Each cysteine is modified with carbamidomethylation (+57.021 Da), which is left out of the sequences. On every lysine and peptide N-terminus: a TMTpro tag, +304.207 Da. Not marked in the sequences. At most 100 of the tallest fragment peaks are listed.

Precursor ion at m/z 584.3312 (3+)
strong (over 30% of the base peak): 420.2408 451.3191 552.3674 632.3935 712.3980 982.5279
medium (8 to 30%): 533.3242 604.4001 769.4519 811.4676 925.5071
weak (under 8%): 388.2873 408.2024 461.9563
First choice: DLVHGNVCTK [0.99]
Modified residues: only the fixed ones
Chemical formula: C63[13C]14H129N17[15N]4O22S
Precursor error: +1.4 ppm
Matched intensity: 96%
Bond coverage: 9 of 9
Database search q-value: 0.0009
Protein match: Tyrosine-protein kinase JAK1 (JAK1, P23458)
Residues: 709-718
Precursor neutral mass: 1749.972 Da
Order taken from the database: none
Annotation: 420.2408: b1, 451.3191: y1, 533.3242: b2, 552.3674: y2, 604.4001: a3, 632.3935: b3, 712.3980: y3, 769.4519: b4, 811.4676: y4, 925.5071: y5, 982.5279: y6

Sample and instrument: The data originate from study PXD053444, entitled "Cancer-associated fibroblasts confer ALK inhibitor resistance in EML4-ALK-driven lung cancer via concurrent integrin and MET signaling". The sample analysed here came from Homo sapiens. Experimental condition: run type: fraction series; extract: whole proteome (no phospho-enrichment); tmt channels: vehicle (DMSO) or ALK inhibitor (AL1), monoculture or coculture with fibroblasts, 4 replicates each; fraction: 15. Proteins were proteolysed with trypsin. Note that the instrument was Q Exactive.